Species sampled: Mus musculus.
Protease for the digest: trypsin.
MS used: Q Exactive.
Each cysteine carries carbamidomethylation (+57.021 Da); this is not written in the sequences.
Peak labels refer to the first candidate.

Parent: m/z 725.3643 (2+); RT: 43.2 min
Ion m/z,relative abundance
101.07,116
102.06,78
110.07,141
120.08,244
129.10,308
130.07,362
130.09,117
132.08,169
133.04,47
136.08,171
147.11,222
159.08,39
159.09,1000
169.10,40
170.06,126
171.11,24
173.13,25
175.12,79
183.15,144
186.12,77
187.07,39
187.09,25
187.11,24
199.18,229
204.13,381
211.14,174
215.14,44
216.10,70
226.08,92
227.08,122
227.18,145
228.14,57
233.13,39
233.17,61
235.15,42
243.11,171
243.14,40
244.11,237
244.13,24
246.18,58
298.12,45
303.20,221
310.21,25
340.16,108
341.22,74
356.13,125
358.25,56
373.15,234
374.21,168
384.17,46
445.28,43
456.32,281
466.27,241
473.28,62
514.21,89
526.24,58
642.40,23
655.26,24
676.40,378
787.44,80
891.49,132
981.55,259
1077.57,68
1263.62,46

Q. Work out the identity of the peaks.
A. 101.07 [Imm-Q], 102.06 [Imm-E], 129.10 [y1-H2O], 130.09 [y1-NH3], 136.08 [Imm-Y], 147.11 [y1], 159.09 [Imm-W], 183.15 [PI-CO internal], 186.12 [y2-H2O], 187.07 [GE internal], 187.11 [y2-NH3], 204.13 [y2], 211.14 [PI internal], 216.10 [SQ internal], 244.11 [b2], 303.20 [y3], 373.15 [b3], 374.21 [PIY internal], 466.27 [y4], 473.28 [PIYV internal], 676.40 [y6], 787.44 [y7-NH3], 891.49 [y8], 1077.57 [y9], 1263.62 [y11]

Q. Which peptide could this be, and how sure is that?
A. WGEWSQPIYVGK [near certain, 99%]